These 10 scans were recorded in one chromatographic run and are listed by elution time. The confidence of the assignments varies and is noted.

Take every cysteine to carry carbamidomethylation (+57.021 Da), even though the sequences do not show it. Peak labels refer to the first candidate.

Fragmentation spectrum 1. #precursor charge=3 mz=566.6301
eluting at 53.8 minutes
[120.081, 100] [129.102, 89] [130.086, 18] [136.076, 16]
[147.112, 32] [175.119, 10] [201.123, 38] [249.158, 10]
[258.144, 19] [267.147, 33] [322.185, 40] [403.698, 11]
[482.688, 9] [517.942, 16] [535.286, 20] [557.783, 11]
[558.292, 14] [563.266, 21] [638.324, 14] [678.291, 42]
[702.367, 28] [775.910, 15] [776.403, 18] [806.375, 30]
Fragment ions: 147.112 y1 | 563.266 y5 | 678.291 y6 | 806.375 y7 | 403.698 y7^2 | 638.324 y11^2 | 702.367 y12^2 | 775.910 y13^2 | 129.102 y1-H2O | 130.086 y1-NH3 | 258.144 y2-H2O | 267.147 a2 | 120.081 imm. F
Candidate: FFKENLLKN(deam)GETEK
Probability: 0.99
Could also be: none
Molecular formula: C77H120N18O25
Calculated monoisotopic mass: 1696.8672 Da
Mass error: +0.7 ppm
Share of listed intensity explained: 69%

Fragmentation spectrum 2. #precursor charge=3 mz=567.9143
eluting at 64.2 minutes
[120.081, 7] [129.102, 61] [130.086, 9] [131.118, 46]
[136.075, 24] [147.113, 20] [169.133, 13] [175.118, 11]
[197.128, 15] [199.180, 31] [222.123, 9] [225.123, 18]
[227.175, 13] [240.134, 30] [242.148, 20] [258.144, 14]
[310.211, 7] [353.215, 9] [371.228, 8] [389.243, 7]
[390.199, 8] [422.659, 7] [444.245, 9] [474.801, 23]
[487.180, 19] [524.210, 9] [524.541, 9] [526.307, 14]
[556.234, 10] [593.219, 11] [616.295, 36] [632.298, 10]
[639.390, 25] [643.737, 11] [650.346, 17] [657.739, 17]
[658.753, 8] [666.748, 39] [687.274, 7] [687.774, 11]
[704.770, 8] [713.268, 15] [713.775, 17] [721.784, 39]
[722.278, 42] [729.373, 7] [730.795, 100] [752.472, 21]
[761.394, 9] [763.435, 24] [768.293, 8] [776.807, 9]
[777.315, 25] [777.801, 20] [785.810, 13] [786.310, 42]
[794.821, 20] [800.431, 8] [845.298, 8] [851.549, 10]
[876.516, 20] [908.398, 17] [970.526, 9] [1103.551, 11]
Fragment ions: 147.113 y1 | 390.199 y3 | 616.295 y5 | 729.373 y6 | 687.274 y12^2 | 730.795 y13^2 | 794.821 y14^2 | 242.148 b2 | 129.102 y1-H2O | 130.086 y1-NH3 | 258.144 y2-H2O | 721.784 y13-H2O^2 | 722.278 y13-NH3^2 | 785.810 y14-H2O^2 | 786.310 y14-NH3^2 | 225.123 b2-NH3 | 120.081 imm. F | 687.774 y12^2 iso1
Candidate: LQSGSGFEELPENEK + a calcium ion in place of two protons (+37.947 Da) (site open)
Probability: 0.90
Could also be: none

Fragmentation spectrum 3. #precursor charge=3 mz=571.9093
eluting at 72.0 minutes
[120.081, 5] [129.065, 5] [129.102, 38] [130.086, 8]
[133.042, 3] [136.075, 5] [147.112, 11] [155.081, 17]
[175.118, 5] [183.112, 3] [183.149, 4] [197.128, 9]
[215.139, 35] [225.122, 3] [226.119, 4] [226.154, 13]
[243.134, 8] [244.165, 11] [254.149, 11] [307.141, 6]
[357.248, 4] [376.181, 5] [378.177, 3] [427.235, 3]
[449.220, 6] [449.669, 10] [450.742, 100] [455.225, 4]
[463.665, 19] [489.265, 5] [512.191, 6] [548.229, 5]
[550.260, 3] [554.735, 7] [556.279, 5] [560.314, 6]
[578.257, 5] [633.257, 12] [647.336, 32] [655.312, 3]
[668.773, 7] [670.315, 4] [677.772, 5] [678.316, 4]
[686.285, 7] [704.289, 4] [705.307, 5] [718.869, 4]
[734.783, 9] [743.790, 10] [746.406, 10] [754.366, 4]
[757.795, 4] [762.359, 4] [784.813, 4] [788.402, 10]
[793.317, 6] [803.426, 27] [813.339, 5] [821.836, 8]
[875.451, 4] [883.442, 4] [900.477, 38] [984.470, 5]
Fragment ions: 147.112 y1 | 307.141 y2 | 378.177 y3 | 449.220 y4 | 578.257 y5 | 788.402 y7 | 686.285 y12^2 | 743.790 y13^2 | 793.317 y14^2 | 821.836 y15^2 | 548.229 y15^3 | 129.065 b2 | 129.102 y1-H2O | 130.086 y1-NH3 | 677.772 y12-NH3^2 | 734.783 y13-H2O^2 | 784.813 y14-NH3^2 | 813.339 y15-NH3^2 | 133.042 imm. C(cam)
Candidate: AGVDMTSPEPIEAACK with a calcium ion in place of two protons (+37.947 Da); the site is not settled
Probability: 0.90
Could also be: none

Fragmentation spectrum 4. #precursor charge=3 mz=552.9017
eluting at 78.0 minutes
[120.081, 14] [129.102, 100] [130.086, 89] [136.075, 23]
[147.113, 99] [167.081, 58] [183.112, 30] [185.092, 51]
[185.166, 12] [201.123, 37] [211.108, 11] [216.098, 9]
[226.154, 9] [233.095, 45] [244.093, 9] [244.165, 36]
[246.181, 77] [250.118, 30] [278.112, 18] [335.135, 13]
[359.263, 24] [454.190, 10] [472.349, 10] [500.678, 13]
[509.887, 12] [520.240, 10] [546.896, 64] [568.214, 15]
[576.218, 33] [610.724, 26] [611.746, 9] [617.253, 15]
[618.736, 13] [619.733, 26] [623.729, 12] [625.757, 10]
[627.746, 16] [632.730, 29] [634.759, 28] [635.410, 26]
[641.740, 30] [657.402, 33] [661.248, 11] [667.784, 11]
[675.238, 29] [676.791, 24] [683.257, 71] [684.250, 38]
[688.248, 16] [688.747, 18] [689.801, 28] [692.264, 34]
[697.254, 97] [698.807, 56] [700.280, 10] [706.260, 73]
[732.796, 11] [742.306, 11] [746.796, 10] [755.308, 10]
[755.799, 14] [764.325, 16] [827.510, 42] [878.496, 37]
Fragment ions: 147.113 y1 | 246.181 y2 | 698.807 y12^2 | 764.325 y13^2 | 509.887 y13^3 | 129.102 y1-H2O | 130.086 y1-NH3 | 689.801 y12-H2O^2 | 233.095 a2 | 546.896 prec-H2O^3 | 136.075 imm. Y
Candidate: EMGSYALNNYTEVK, carrying a calcium ion in place of two protons (+37.947 Da) at an undetermined site
Probability: 0.40
Could also be: other (0.60)

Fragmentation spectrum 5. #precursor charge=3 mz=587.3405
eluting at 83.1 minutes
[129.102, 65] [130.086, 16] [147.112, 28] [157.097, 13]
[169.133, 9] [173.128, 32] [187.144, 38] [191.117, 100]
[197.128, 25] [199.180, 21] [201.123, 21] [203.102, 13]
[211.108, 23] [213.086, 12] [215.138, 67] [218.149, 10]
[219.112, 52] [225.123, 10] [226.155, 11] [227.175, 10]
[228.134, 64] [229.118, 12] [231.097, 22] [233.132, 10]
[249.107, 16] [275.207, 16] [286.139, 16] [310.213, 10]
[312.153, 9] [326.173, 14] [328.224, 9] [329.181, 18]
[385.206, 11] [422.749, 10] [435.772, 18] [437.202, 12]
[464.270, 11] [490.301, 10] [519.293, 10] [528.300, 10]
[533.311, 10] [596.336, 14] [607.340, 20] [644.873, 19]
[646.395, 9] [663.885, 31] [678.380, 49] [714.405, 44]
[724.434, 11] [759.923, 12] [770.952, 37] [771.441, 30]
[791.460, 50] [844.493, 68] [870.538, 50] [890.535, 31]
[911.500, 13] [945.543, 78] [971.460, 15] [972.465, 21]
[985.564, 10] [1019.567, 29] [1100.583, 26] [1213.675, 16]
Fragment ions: 147.112 y1 | 275.207 y2 | 870.538 y7 | 435.772 y7^2 | 985.564 y8 | 1100.583 y9 | 1213.675 y10 | 607.340 y10^2 | 663.885 y11^2 | 714.405 y12^2 | 770.952 y13^2 | 844.493 y14^2 | 219.112 b2 | 678.380 b12^2 | 129.102 y1-H2O | 130.086 y1-NH3 | 191.117 a2 | 310.213 int. ITL-H2O | 328.224 int. ITL | 596.336 int. PKQLE | 724.434 int. PKQLEK
Candidate: AFITLLDDPKQLEKK via the M+1 peak
Probability: 0.99
Could also be: none
Molecular formula: C81H135N19O24
Calculated monoisotopic mass: 1757.9927 Da
Share of listed intensity explained: 44%

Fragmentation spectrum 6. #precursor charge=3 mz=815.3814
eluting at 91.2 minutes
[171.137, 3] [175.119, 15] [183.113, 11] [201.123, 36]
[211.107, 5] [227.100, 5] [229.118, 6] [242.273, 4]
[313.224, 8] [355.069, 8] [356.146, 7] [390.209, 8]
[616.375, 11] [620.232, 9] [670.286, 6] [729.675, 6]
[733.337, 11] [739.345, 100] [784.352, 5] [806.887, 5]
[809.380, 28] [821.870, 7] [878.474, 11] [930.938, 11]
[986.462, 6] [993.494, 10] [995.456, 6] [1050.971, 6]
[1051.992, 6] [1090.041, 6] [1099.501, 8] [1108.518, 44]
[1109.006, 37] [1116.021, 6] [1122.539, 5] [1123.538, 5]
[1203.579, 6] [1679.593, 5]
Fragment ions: 175.119 y1 | 616.375 y5 | 878.474 y7 | 993.494 y8 | 930.938 y16^2 | 995.456 y17^2 | 1108.518 y19^2 | 739.345 y19^3 | 229.118 b2 | 986.462 y17-H2O^2 | 1050.971 y18-H2O^2 | 1099.501 y19-H2O^2 | 211.107 b2-H2O | 784.352 b7-H2O | 201.123 a2 | 809.380 prec-H2O^3 | 227.100 int. PE | 313.224 int. IAK | 356.146 int. PEE
Candidate: EVPEEFAPGISKEDFDEIAKR, carrying a calcium ion in place of two protons (+37.947 Da) at an undetermined site
Probability: 0.40
Could also be: other (0.60)

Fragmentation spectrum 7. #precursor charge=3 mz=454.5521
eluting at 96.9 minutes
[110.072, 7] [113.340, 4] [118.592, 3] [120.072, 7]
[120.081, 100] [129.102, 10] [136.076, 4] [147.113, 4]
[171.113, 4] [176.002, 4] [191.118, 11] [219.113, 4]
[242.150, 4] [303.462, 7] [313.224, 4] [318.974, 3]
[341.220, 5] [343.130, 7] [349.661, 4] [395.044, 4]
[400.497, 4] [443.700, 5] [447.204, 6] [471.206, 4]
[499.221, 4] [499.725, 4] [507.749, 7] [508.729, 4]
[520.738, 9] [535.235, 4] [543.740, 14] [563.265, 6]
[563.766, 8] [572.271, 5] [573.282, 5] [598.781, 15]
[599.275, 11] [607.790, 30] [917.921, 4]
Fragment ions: 147.113 y1 | 507.749 y9^2 | 572.271 y10^2 | 607.790 y11^2 | 219.113 b2 | 129.102 y1-H2O | 563.265 y10-H2O^2 | 598.781 y11-H2O^2 | 599.275 y11-NH3^2 | 191.118 a2 | 171.113 int. GI | 120.081 imm. F | 563.766 y10-H2O^2 iso1
Candidate: FAEGIEVGQVFK with a calcium ion in place of two protons (+37.947 Da) (unlocalised)
Probability: 0.35
Could also be: other (0.65)

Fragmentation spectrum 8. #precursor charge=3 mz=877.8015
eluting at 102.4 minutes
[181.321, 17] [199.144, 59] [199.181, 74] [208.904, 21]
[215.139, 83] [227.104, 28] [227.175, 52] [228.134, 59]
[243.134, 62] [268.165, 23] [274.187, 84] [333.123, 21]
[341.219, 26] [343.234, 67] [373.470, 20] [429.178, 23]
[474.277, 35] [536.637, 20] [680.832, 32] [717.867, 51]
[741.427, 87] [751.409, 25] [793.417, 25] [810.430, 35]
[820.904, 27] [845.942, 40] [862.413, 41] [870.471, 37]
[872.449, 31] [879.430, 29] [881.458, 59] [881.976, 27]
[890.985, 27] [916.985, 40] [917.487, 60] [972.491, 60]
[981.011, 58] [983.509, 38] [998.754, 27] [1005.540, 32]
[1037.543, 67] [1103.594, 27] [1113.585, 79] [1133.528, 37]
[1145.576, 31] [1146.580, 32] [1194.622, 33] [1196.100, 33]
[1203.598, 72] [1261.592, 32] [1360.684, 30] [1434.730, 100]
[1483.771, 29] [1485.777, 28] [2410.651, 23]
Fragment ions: 343.234 y3 | 474.277 y4 | 741.427 y7 | 870.471 y8 | 1483.771 y13 | 890.985 y16^2 | 1005.540 y18^2 | 1194.622 y21^2 | 243.134 b2 | 881.976 y16-H2O^2 | 872.449 b15-NH3^2 | 215.139 a2 | 268.165 int. PAV | 341.219 int. ILN
Candidate: ELYSQTQAILNKEEIEPAVMPVK via the M+1 peak
Probability: 0.90
Could also be: none
Molecular formula: C117H192N28O38S
Calculated monoisotopic mass: 2629.3673 Da
Share of listed intensity explained: 26%

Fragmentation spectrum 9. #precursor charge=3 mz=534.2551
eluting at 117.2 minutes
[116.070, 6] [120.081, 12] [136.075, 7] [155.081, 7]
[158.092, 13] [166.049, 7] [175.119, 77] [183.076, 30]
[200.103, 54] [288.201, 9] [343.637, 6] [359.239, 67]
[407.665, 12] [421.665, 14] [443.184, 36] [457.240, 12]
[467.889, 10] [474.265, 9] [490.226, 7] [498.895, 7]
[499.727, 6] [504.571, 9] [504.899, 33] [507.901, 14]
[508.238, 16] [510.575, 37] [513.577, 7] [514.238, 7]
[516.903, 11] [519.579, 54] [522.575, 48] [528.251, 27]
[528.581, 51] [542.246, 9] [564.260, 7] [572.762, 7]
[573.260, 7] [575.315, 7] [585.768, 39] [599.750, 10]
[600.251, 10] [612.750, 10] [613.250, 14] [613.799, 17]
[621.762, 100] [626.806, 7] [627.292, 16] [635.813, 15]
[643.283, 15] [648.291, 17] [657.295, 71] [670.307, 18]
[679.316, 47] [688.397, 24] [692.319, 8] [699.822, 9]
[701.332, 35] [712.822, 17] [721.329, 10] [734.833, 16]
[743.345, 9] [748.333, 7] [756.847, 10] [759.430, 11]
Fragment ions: -
Candidate: not identified

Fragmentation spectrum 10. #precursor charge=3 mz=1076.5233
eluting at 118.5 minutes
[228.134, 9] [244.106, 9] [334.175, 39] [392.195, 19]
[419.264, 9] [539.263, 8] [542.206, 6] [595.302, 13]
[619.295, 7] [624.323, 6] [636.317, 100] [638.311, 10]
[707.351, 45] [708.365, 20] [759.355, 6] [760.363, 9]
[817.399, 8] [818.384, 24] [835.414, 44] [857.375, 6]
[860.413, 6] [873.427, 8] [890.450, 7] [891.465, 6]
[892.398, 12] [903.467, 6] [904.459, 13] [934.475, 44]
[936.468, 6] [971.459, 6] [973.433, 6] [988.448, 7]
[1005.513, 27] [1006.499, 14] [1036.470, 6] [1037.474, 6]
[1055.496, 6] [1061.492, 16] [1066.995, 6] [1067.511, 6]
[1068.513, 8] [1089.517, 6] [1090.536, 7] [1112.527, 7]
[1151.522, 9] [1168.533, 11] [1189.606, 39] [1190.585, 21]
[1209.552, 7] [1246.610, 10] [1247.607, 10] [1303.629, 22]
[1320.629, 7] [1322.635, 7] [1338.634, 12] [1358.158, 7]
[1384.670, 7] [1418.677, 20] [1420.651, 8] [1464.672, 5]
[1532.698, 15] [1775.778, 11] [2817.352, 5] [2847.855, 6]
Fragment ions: 392.195 y4 | 539.263 y5 | 636.317 y6 | 707.351 y7 | 835.414 y8 | 934.475 y9 | 1005.513 y10 | 1189.606 y12 | 595.302 y12^2 | 1246.610 y13 | 1303.629 y14 | 1418.677 y15 | 1532.698 y16 | 1775.778 y18 | 334.175 b3 | 890.450 b8 | 1168.533 b10 | 1338.634 b12 | 619.295 y6-NH3 | 818.384 y8-NH3 | 759.355 b7-H2O | 760.363 b7-NH3 | 873.427 b8-NH3 | 988.448 b9-NH3 | 1151.522 b10-NH3 | 1320.629 b12-H2O | 2817.352 b27-H2O | 228.134 int. NL | 244.106 int. GW | 1247.607 y13 iso1
Candidate: GIYISENLDYGIIGWNDGGPSAVQAPFGGMK via the M+1 peak
Probability: 0.99
Could also be: none
Molecular formula: C146H216N36O45S
Calculated monoisotopic mass: 3225.5441 Da
Share of listed intensity explained: 68%

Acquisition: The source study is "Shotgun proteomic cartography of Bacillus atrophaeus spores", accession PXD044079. Organism(s): Bacillus atrophaeus ATCC 9372. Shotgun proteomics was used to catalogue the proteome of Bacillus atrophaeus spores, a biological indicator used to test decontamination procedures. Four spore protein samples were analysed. Conditions of this sample: strain: ATCC 9372; material: spores; extract: SDS-PAGE single band, trypsin digest. The proteins had been digested by trypsin. Analysis was carried out on Q Exactive HF.